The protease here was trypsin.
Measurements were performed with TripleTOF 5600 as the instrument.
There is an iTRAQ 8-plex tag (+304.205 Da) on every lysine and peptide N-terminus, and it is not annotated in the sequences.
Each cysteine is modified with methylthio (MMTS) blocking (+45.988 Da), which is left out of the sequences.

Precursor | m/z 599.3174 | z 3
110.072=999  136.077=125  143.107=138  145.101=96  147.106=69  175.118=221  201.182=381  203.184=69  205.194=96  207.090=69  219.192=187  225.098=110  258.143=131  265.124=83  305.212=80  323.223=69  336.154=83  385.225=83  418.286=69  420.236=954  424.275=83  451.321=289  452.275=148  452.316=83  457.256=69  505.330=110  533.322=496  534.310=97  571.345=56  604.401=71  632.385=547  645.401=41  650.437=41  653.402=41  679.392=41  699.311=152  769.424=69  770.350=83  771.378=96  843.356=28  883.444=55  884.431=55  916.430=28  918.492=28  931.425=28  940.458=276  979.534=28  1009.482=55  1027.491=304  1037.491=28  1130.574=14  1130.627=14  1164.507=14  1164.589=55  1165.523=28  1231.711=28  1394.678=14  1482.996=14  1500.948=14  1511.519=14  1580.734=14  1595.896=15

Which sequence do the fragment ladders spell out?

Taking the precursor at m/z 599.3174 with its charge of 3+, we get a neutral mass of 1794.930 Da.

y fragments, read from the C-terminus, starting with one water and one proton (19.018):
y1 175.118: +156.100 = R
y? 699.311: +524.193 = a gap that this step does not resolve
y? 770.350: +71.039 = A
y? 883.444: +113.094 = L/I
y? 940.458: +57.014 = G
y? 1027.491: +87.033 = S
Remainder from the last y ion to MH+: 768.45 = a gap that this step does not resolve

b fragments, read from the N-terminus, starting with one proton (1.007):
b1 420.236: +419.229 = D with the terminal +304.21
b2 533.322: +113.086 = L/I
b3 632.385: +99.063 = V

Across the two ladders, b 632.385 to the complement of y 1027.491: 137.07 = H

Reading, N- to C-terminus: DLVHSGLA<524.193>R (unresolved stretches are given as masses). Read L as L or I.

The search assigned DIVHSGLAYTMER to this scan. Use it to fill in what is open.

524.193 = YTME (calculated 524.194)
Peptide mass: 1794.924 Da (calculated).

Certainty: confident
Assignments: 175.118 y1, 699.311 y5, 770.350 y6, 883.444 y7, 940.458 y8, 1027.491 y9, 420.236 b1, 533.322 b2, 632.385 b3, 385.225 b4 2+, 457.256 b6 2+, 1009.482 y9-H2O, 505.330 a2, 604.401 a3, 225.098 internal-HS, 258.143 internal-SGL, 336.154 internal-AYT, 110.072 imm(H), 136.077 imm(Y), 305.212 cleaved tag